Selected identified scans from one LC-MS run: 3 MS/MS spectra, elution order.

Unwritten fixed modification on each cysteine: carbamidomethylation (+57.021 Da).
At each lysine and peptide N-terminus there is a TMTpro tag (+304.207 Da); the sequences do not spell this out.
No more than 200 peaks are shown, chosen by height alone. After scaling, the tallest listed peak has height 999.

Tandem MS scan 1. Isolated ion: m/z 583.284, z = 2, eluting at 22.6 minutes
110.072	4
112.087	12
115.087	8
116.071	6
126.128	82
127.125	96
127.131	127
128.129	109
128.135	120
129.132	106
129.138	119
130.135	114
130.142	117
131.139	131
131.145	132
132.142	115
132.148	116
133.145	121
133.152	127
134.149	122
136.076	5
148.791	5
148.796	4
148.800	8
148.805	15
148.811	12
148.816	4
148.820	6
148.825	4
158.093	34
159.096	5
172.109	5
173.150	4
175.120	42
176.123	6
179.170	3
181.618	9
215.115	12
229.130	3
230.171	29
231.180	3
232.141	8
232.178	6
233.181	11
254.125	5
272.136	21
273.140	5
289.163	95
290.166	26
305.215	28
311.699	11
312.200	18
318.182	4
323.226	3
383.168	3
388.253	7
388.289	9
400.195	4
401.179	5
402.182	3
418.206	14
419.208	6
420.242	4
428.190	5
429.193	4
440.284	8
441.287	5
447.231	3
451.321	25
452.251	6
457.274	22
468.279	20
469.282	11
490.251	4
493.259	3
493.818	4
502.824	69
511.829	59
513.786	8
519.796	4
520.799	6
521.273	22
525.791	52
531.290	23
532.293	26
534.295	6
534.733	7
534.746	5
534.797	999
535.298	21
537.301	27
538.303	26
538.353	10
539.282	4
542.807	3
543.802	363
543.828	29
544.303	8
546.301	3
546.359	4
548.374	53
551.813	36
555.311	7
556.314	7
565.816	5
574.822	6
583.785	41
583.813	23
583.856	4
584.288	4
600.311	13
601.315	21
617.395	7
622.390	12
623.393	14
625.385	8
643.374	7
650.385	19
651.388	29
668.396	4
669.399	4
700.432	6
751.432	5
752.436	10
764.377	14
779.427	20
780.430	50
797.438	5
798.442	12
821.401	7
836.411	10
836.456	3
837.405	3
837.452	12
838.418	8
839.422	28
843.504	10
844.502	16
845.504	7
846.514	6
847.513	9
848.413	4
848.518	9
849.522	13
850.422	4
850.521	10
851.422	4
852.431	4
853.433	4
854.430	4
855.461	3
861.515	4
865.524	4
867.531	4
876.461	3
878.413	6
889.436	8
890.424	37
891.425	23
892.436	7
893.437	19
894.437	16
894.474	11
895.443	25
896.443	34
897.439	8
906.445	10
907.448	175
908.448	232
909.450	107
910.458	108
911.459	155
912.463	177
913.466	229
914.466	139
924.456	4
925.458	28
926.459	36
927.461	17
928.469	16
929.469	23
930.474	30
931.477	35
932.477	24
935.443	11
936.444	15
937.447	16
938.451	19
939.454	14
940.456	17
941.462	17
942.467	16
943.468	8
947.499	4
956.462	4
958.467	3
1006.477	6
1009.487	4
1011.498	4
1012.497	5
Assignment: YS(ph)LEGGR (90%)
Modified residues: phosphorylation on S2; Formula: C41[13C]7H78N11[15N]2O18P; Species: Mus musculus; Measured neutral mass: 1164.553 Da
Peak identities: 112.087 (Imm-R-NH3) | 126.128 (reporter ion) | 127.125 (reporter ion) | 127.131 (reporter ion) | 128.129 (reporter ion) | 128.135 (reporter ion) | 129.132 (reporter ion) | 129.138 (reporter ion) | 130.135 (reporter ion) | 130.142 (reporter ion) | 131.139 (reporter ion) | 131.145 (reporter ion) | 132.142 (reporter ion) | 132.148 (reporter ion) | 133.145 (reporter ion) | 133.152 (reporter ion) | 134.149 (reporter ion) | 136.076 (Imm-Y) | 158.093 (y1-NH3) | 159.096 (y1-NH3 13C) | 175.120 (y1) | 176.123 (y1 13C) | 215.115 (y2-NH3) | 232.141 (y2) | 272.136 (y3-NH3) | 273.140 (y3-NH3 13C) | 289.163 (y3) | 290.166 (y3 13C) | 305.215 (cleaved tag) | 400.195 (y4-H2O) | 401.179 (y4-NH3) | 418.206 (y4) | 419.208 (y4 13C) | 440.284 (a1) | 468.279 (b1) | 469.282 (b1 13C) | 531.290 (y5) | 534.295 (precursor-H3PO4²⁺) | 537.301 (b2-H3PO4) | 600.311 (y6-H3PO4) | 650.385 (b3-H3PO4) | 779.427 (b4-H3PO4) | 836.456 (b5-H3PO4)

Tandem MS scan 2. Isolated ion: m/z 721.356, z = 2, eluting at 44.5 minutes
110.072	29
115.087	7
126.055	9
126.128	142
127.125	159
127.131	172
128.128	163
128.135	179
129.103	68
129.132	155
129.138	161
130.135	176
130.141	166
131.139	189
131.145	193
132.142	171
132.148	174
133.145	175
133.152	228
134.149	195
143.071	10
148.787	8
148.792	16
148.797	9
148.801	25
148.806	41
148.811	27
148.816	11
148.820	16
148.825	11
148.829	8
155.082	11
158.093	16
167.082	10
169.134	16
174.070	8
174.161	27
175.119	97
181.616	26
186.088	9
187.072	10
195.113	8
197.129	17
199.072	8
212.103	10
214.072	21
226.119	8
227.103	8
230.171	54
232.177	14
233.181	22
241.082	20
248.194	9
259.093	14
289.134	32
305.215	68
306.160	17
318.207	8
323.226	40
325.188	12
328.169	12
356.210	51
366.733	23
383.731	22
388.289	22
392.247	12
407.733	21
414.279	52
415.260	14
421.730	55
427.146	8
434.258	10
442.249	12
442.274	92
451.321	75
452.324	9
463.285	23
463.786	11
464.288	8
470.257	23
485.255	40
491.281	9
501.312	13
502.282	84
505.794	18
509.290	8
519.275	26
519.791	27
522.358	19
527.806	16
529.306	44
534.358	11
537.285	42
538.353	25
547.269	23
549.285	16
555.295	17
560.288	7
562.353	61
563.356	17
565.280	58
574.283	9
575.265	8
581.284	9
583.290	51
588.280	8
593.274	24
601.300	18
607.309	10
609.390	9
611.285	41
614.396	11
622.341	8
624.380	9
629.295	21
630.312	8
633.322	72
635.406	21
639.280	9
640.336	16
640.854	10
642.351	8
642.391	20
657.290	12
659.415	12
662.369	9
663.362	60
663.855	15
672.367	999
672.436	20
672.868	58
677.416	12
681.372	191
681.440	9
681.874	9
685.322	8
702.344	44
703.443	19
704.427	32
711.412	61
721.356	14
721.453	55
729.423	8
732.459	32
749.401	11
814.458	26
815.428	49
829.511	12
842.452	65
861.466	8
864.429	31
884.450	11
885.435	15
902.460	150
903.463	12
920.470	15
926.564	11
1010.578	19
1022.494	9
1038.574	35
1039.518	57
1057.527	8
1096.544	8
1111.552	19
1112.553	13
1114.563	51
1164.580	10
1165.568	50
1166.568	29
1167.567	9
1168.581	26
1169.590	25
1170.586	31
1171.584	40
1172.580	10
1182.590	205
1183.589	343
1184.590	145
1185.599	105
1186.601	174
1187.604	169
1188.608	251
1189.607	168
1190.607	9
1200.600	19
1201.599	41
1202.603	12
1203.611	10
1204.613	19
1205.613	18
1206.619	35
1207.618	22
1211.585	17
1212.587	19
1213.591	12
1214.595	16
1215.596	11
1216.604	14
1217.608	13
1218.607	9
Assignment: HSIS(ph)MPVMR (99%)
Modified residues: phosphorylation on S4; Formula: C52[13C]7H102N15[15N]2O18PS2; Species: Mus musculus; Measured neutral mass: 1440.697 Da
Peak identities: 110.072 (Imm-H) | 126.128 (reporter ion) | 127.125 (reporter ion) | 127.131 (reporter ion) | 128.128 (reporter ion) | 128.135 (reporter ion) | 129.132 (reporter ion) | 129.138 (reporter ion) | 130.135 (reporter ion) | 130.141 (reporter ion) | 131.139 (reporter ion) | 131.145 (reporter ion) | 132.142 (reporter ion) | 132.148 (reporter ion) | 133.145 (reporter ion) | 133.152 (reporter ion) | 134.149 (reporter ion) | 158.093 (y1-NH3) | 169.134 (int(PV-CO)) | 175.119 (y1) | 197.129 (int(PV)) | 289.134 (y2-NH3) | 305.215 (cleaved tag) | 306.160 (y2) | 328.169 (int(MPV)) | 356.210 (b4-H3PO4²⁺) | 414.279 (a1) | 421.730 (b5-H3PO4²⁺) | 442.274 (b1) | 470.257 (b6-H3PO4²⁺) | 485.255 (y4-NH3) | 501.312 (a2) | 502.282 (y4) | 519.791 (b7-H3PO4²⁺) | 529.306 (b2) | 614.396 (a3) | 624.380 (b3-H2O) | 633.322 (y5) | 642.391 (b3) | 672.367 (precursor-H3PO4²⁺) | 672.868 (precursor-H3PO4²⁺ 13C) | 702.344 (y6-H3PO4) | 711.412 (b4-H3PO4) | 721.356 (precursor²⁺) | 815.428 (y7-H3PO4) | 842.452 (b5-H3PO4) | 902.460 (y8-H3PO4) | 903.463 (y8-H3PO4 13C) | 1038.574 (b7-H3PO4)

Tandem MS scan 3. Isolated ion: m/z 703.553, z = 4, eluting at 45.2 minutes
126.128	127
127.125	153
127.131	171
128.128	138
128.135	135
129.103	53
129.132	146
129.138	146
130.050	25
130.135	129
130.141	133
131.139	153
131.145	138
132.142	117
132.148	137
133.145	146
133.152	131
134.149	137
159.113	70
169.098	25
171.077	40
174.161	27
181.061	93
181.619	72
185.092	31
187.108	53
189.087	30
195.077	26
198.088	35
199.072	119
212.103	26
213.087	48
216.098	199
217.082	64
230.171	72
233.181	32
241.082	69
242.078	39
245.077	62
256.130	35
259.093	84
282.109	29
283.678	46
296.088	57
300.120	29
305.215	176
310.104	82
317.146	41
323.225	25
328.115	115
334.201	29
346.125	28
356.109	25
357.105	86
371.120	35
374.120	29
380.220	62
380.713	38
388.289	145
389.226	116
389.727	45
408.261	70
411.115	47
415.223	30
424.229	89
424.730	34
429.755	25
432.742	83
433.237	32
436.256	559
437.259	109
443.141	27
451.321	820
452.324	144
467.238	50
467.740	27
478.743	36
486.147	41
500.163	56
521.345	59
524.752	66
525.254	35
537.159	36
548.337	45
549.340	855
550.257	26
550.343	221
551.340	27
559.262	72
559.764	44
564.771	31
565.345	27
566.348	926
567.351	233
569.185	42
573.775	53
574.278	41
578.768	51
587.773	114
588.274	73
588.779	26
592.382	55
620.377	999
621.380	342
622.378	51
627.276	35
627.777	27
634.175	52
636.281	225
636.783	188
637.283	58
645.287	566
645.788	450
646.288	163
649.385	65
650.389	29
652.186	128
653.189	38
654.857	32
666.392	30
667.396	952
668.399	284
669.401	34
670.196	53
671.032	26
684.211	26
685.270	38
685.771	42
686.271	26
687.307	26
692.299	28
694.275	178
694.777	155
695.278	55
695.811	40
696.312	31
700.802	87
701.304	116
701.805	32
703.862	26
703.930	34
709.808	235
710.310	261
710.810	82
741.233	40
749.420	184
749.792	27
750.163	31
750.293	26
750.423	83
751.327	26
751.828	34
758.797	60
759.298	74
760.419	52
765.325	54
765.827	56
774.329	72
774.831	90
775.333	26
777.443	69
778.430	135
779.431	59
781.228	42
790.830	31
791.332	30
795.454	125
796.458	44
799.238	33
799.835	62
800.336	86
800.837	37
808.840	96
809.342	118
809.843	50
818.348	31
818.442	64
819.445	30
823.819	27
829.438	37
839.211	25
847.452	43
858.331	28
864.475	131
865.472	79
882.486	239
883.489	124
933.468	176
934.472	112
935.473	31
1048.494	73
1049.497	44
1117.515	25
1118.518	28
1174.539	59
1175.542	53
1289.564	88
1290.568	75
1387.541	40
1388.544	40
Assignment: MLAES(ph)DDS(ph)GDEESVSQTDK (98%)
Modified residues: phosphorylation on S5 and phosphorylation on S8; Formula: C95[13C]14H179N23[15N]4O52P2S; Species: Mus musculus; Measured neutral mass: 2810.183 Da
Peak identities: 126.128 (reporter ion) | 127.125 (reporter ion) | 127.131 (reporter ion) | 128.128 (reporter ion) | 128.135 (reporter ion) | 129.132 (reporter ion) | 129.138 (reporter ion) | 130.135 (reporter ion) | 130.141 (reporter ion) | 131.139 (reporter ion) | 131.145 (reporter ion) | 132.142 (reporter ion) | 132.148 (reporter ion) | 133.145 (reporter ion) | 133.152 (reporter ion) | 134.149 (reporter ion) | 159.113 (int(SV-CO)) | 169.098 (int(SV-H2O)) | 187.108 (int(SV)) | 189.087 (int(ES-CO)) | 198.088 (int(SQ-H2O)) | 199.072 (int(ES-H2O)) | 216.098 (int(SQ)) | 217.082 (int(ES)) | 241.082 (int(EE-H2O)) | 245.077 (int(DE)) | 259.093 (int(EE)) | 283.678 (y2²⁺) | 305.215 (cleaved tag) | 317.146 (int(SQT)) | 328.115 (int(EES-H2O)) | 334.201 (y3²⁺) | 346.125 (int(EES)) | 356.109 (int(DEE-H2O)) | 374.120 (int(DEE)) | 389.226 (y4-H2O²⁺) | 389.727 (y4-H2O²⁺ 13C) | 408.261 (a1) | 432.742 (y5-H2O²⁺) | 433.237 (y5-NH3²⁺) | 436.256 (b1) | 437.259 (b1 13C) | 451.321 (y1) | 452.324 (y1 13C) | 521.345 (a2) | 548.337 (y2-H2O) | 549.340 (b2) | 550.343 (b2 13C) | 566.348 (y2) | 567.351 (y2 13C) | 592.382 (a3) | 620.377 (b3) | 621.380 (b3 13C) | 622.378 (b3 13C2) | 649.385 (y3-H2O) | 650.389 (y3-H2O 13C) | 667.396 (y3) | 668.399 (y3 13C) | 669.401 (y3 13C2) | 749.420 (b4) | 777.443 (y4-H2O) | 778.430 (y4-NH3) | 779.431 (y4-NH3 13C) | 795.454 (y4) | 796.458 (y4 13C) | 818.442 (b5-H3PO4) | 819.445 (b5-H3PO4 13C) | 864.475 (y5-H2O) | 865.472 (y5-H2O 13C) | 882.486 (y5) | 883.489 (y5 13C) | 933.468 (b6-H3PO4) | 934.472 (b6-H3PO4 13C) | 935.473 (b6-H3PO4 13C2) | 1048.494 (b7-H3PO4) | 1049.497 (b7-H3PO4 13C) | 1387.541 (b10-H3PO4) | 1388.544 (b10-H3PO4 13C)

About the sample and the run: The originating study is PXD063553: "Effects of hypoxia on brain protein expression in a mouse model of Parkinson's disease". Organism(s): Mus musculus. Conditions of this sample: strain: C57BL/6J; material: substantia nigra; extract: phosphopeptide enrichment (Fe-NTA); method: TMTpro multiplex, Orbitrap LC-MS/MS; mixed conditions: alpha-synuclein monomer or preformed fibril injection, normoxia (21% oxygen) or hypoxia (11% oxygen). Digest: trypsin. Fragmented by HCD.